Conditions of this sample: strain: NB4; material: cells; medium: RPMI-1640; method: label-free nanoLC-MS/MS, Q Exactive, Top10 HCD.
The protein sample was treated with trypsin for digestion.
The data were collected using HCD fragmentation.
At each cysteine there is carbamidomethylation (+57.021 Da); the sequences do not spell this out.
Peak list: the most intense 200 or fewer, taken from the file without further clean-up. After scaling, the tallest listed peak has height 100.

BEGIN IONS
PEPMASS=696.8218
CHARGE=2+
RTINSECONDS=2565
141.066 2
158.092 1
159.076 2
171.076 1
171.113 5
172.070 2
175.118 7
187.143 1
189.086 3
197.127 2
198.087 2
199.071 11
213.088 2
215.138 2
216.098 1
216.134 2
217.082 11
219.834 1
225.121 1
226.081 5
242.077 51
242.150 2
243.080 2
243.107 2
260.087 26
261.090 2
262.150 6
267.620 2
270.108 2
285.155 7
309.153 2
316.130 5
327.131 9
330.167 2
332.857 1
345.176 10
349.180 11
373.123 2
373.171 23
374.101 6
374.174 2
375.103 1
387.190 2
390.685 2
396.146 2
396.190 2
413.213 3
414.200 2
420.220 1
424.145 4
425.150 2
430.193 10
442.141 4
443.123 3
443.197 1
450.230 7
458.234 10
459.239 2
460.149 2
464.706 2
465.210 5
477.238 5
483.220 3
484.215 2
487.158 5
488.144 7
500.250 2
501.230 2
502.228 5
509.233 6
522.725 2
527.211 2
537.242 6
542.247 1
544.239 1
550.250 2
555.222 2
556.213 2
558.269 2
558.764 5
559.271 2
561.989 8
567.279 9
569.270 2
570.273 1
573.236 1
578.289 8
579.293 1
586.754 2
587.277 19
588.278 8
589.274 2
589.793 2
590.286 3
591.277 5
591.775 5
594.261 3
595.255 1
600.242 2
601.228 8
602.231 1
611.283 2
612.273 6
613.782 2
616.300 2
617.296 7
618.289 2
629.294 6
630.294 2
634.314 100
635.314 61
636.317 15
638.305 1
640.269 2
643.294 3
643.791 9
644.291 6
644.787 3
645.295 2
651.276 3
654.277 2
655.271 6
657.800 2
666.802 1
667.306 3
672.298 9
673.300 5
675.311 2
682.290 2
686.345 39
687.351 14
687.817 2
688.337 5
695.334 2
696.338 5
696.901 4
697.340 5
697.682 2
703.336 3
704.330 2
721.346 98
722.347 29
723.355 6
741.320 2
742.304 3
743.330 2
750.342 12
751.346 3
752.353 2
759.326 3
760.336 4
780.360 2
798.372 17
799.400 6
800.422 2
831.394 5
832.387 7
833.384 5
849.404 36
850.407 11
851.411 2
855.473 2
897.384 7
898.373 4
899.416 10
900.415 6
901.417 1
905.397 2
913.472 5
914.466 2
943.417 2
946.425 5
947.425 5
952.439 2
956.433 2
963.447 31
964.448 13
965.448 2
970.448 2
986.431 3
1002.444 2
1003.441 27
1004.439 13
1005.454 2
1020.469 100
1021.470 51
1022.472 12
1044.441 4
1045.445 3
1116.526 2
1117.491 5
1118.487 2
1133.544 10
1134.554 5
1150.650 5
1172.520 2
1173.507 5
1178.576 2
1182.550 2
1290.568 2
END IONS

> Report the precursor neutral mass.
1391.629 Da, the result of (m/z minus 1.00728) times 2.

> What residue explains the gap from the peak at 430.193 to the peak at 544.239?
The step is 114.046; asparagine (N) has residue mass 114.043 and matches it.

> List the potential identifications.
1. [Carbamyl]-SELGNQSPSTSSR, probability 0.99

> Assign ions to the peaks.
175.118: y_1
262.150: y_2
349.180: y_3
450.230: y_4
634.314: y_6
721.346: y_7
849.404: y_8
963.447: y_9
1020.469: y_10
1133.544: y_11
567.279: y_11++
260.087: b_2
373.171: b_3
430.193: b_4
544.239: b_5
672.298: b_6
759.326: b_7
943.417: b_9
158.092: y_1-NH3
616.300: y_6-H2O
703.336: y_7-H2O
831.394: y_8-H2O
946.425: y_9-NH3
1003.441: y_10-NH3
502.228: y_10-NH3++
1116.526: y_11-NH3
558.269: y_11-H2O++
558.764: y_11-NH3++
242.077: b_2-H2O
527.211: b_5-NH3
654.277: b_6-H2O
655.271: b_6-NH3
741.320: b_7-H2O
742.304: b_7-NH3
345.176: a_3
687.817: parent-H2O++
171.076: ST-H2O internal
171.113: LG internal
172.070: GN internal
189.086: ST internal
198.087: QS-H2O internal
216.098: QS internal
243.107: NQ internal
285.155: LGN internal
413.213: LGNQ internal
414.200: ELGN internal
243.080: b_2-H2O M+1
261.090: b_2 M+1
374.174: b_3 M+1
559.271: y_11-NH3++ M+1
635.314: y_6 M+1
636.317: y_6 M+2
673.300: b_6 M+1
722.347: y_7 M+1
723.355: y_7 M+2
850.407: y_8 M+1
851.411: y_8 M+2
947.425: y_9-NH3 M+1
964.448: y_9 M+1
965.448: y_9 M+2
1004.439: y_10-NH3 M+1
1021.470: y_10 M+1
1022.472: y_10 M+2
1134.554: y_11 M+1

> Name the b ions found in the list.
b2, b3, b4, b5, b6, b7 and b9.

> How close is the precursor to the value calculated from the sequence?
The expected m/z is 696.8211, making the error +1.0 ppm.

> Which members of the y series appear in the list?
y1, y2, y3, y4, y6, y7, y8, y9, y10 and y11.

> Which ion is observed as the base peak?
The annotation at m/z 634.314 is y_6, which stands for the last 6 residues (PSTSSR), charge 1+.